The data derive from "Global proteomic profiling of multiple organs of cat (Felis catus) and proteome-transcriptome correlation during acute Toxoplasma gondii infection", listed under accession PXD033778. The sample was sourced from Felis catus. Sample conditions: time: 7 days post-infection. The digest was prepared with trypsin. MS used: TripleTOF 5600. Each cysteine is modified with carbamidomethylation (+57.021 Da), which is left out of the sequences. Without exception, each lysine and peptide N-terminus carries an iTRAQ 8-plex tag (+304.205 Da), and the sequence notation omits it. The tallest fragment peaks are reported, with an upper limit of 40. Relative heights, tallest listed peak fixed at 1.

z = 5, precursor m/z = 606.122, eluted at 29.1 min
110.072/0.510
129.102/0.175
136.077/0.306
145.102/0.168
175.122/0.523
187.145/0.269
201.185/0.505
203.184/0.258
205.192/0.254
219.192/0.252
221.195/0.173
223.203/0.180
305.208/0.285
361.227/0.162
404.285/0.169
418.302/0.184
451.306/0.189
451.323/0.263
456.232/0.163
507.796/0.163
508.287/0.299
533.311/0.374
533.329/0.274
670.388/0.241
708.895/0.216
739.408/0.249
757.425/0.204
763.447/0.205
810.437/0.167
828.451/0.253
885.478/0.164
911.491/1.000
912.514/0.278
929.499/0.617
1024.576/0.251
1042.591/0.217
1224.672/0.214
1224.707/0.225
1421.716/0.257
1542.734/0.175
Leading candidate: LDHSATIVTIEDEDENKFVSR
How sure: 90%
Formula: C117[13C]14H212N34[15N]2O45
Calculated mass: 3025.5818 Da
Intensity explained: 49%
Cleavages seen: 10 of 20
Protein match: Lymphocyte antigen 75 (LY75, A0ABI7Z133)
Location: 1567-1587
Organism: Felis catus
Residues whose order the peaks leave open: V8-K17, V19-S20
Explained peaks:
* 911.491 = b6-H2O
* 929.499 = b6
* 175.122 = y1
* 110.072 = H immonium
* 508.287 = y4
* 533.329 = b2
* 828.451 = b5
* 1024.576 = b7-H2O
* 739.408 = b4-H2O
* 670.388 = b3
* 1042.591 = b7
* 1224.672 = b9-H2O
* 757.425 = b4
* 418.302 = b1
* 810.437 = b5-H2O
* 361.227 = y3